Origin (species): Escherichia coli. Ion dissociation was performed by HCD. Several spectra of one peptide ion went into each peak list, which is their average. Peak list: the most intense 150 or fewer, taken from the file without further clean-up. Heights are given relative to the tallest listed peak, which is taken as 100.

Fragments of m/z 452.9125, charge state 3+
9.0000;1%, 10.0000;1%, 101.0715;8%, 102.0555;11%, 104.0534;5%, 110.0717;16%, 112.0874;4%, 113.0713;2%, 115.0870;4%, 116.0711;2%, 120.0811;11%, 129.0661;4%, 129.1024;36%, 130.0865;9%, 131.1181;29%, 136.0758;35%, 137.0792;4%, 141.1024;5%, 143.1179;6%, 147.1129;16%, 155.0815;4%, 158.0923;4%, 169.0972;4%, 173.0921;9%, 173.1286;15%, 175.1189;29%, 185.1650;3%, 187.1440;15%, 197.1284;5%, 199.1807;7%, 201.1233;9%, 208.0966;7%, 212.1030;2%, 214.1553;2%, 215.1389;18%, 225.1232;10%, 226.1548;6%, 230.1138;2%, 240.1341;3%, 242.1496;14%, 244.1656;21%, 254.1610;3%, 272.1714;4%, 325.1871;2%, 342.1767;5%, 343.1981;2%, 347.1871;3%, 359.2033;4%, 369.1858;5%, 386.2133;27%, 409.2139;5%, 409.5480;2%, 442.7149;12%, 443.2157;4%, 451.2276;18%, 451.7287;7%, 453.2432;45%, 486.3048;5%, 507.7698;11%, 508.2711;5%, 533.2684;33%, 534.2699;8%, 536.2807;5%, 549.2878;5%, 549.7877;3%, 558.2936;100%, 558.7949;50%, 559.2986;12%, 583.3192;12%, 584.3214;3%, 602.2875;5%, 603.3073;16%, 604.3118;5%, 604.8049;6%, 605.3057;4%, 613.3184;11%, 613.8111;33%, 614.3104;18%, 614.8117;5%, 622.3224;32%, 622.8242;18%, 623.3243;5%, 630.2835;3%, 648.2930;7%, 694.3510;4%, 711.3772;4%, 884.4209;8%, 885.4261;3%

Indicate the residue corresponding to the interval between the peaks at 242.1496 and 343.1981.
Gap 101.0485: threonine (T), residue mass 101.0477.

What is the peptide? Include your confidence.
LQTLPRDSSPSR
Confidence in the match: confident, 99%

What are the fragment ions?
{"101.07": "immonium Q", "112.09": "immonium R-NH3", "158.09": "y1-NH3", "175.12": "y1", "187.14": "internal-TL-CO", "197.13": "internal-TL-H2O", "212.10": "internal-QT-H2O", "214.16": "a2", "215.14": "internal-TL", "225.12": "b2-NH3", "230.11": "internal-QT", "242.15": "b2", "254.16": "internal-PR", "325.19": "b3-H2O", "342.18": "y3-NH3", "343.20": "b3", "359.20": "y3", "369.19": "internal-PRD", "442.71": "y8-NH3++", "443.22": "y8-NH3++ iso1", "451.23": "y8++", "451.73": "y8++ iso1", "507.77": "y9++", "508.27": "y9++ iso1", "533.27": "y5", "534.27": "y5 iso1", "549.29": "y10-H2O++", "549.79": "y10-H2O++ iso1", "558.29": "y10++", "558.79": "y10++ iso1", "559.30": "y10++ iso2", "613.32": "y11-H2O++", "613.81": "y11-NH3++", "614.31": "y11-NH3++ iso1", "614.81": "y11-NH3++ iso2", "622.32": "y11++", "622.82": "y11++ iso1", "623.32": "y11++ iso2", "630.28": "y6-H2O", "648.29": "y6", "884.42": "y8-NH3", "885.43": "y8-NH3 iso1"}

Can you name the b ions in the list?
b2 and b3.